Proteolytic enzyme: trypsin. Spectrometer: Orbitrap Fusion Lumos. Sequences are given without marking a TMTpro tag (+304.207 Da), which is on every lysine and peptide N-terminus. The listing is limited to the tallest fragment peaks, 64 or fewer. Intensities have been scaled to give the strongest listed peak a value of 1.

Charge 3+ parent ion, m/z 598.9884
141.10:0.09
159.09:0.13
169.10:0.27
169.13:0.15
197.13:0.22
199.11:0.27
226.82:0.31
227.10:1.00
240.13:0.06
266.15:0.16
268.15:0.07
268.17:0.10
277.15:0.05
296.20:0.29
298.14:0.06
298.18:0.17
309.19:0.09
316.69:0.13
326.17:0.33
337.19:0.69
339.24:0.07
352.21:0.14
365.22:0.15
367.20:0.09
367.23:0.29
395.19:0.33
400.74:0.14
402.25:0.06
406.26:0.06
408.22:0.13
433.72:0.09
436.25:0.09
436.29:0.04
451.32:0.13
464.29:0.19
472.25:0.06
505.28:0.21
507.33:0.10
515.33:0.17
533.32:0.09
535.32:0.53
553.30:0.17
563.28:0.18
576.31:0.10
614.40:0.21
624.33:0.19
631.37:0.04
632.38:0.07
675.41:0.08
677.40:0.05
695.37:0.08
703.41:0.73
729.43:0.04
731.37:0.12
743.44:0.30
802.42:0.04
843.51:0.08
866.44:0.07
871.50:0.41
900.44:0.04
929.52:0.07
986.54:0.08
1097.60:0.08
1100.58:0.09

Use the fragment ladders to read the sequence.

The neutral mass of the precursor (m/z 598.9884, 3+) is 1793.943 Da.

For the y series, read from the C-terminus and start from water plus a proton (19.018):
y 402.25: +383.23 = a gap that this step does not resolve
y 515.33: +113.08 = L/I
y 614.40: +99.07 = V
y 743.44: +129.04 = E
y 929.52: +186.08 = W
y 986.54: +57.02 = G
y 1100.58: +114.04 = N
Delta (MH+ - last y): 694.37 = a gap that this step does not resolve

Beginning at a proton (1.007), read the b ions from the N-terminus:
b1 406.26: +405.25 = T with the terminal +304.21
b2 553.30: +147.04 = M(+15.99)
b3 624.33: +71.03 = A
b4 695.37: +71.04 = A
b6 866.44: +171.07 = a gap that fits G + N (order open)

Together the steps give TM[Oxidation]AANGWEVL<383.23>, with each open stretch written as its mass. L = Leu or Ile.

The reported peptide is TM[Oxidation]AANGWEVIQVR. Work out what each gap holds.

383.23 Da is QVR, whose residues add up to 383.228.
Total: 1793.942 Da calculated, 1793.943 Da from the precursor.

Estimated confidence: firm, 99%
Annotation:
| m/z | ion |
|---|---|
| 402.25 | y3 |
| 515.33 | y4 |
| 614.40 | y5 |
| 743.44 | y6 |
| 929.52 | y7 |
| 986.54 | y8 |
| 1100.58 | y9 |
| 406.26 | b1 |
| 553.30 | b2 |
| 624.33 | b3 |
| 695.37 | b4 |
| 866.44 | b6 |
| 631.37 | b4-CH4SO |
| 159.09 | imm(W) |